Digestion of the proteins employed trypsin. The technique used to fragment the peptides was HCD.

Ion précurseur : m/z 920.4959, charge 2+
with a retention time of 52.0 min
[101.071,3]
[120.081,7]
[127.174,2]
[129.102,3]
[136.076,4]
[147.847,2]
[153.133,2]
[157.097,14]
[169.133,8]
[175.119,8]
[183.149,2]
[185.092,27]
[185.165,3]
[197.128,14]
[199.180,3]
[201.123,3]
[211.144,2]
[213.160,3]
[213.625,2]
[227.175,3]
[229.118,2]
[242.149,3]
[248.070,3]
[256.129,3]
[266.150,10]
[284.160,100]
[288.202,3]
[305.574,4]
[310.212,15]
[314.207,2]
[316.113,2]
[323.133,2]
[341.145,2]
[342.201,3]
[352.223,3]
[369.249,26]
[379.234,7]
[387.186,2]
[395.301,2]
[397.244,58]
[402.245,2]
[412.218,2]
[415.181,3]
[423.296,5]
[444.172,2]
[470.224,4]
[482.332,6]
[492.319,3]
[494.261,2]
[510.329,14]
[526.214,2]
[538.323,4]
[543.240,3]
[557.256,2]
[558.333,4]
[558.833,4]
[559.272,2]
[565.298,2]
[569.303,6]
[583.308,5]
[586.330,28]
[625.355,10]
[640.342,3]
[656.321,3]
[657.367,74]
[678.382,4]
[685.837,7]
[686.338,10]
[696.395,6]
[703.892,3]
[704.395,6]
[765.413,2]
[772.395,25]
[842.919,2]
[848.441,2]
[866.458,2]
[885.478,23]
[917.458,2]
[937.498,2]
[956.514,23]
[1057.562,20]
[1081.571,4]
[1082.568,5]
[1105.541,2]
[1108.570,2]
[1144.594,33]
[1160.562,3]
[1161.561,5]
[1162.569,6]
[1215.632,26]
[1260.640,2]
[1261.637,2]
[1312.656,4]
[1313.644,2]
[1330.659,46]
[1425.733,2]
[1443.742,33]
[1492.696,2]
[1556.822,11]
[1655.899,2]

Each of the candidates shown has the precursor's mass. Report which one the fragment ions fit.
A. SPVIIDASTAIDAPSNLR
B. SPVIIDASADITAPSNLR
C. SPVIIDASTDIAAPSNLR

Choice A, SPVIIDASTAIDAPSNLR.

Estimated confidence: firm
Assigned peaks: 284.160 (b3), 657.367 (y6), 397.244 (b4), 1330.659 (y13), 1443.742 (y14), 1144.594 (y11), 586.330 (y5), 185.092 (b2), 1215.632 (y12), 369.249 (a4), 772.395 (y7), 956.514 (y9), 885.478 (y8), 1057.562 (y10), 310.212 (int(PVI)), 197.128 (int(PV)), 157.097 (a2), 510.329 (b5), 1556.822 (y15), 266.150 (b3-H2O), 625.355 (b6), 175.119 (y1), 169.133 (int(PV-CO)), 379.234 (b4-H2O), 482.332 (a5), 569.303 (y5-NH3), 696.395 (b7), 423.296 (int(PVII)), 678.382 (b7-H2O), 538.323 (int(PVIID)), 1312.656 (y13-H2O), 185.165 (int(VI-CO)), 256.129 (int(APS)), 492.319 (b5-H2O), 342.201 (int(IID)), 201.123 (int(ID-CO)), 213.160 (int(VI)), 288.202 (y2), 199.180 (int(II-CO)), 640.342 (y6-NH3), 227.175 (int(II)), 866.458 (b9-H2O), 1313.644 (y13-NH3), 937.498 (b10-H2O), 387.186 (int(IDAS)), 229.118 (int(ID)), 1425.733 (y14-H2O), 765.413 (b8-H2O), 402.245 (y3), 412.218 (int(PSNL)), 1655.899 (y16)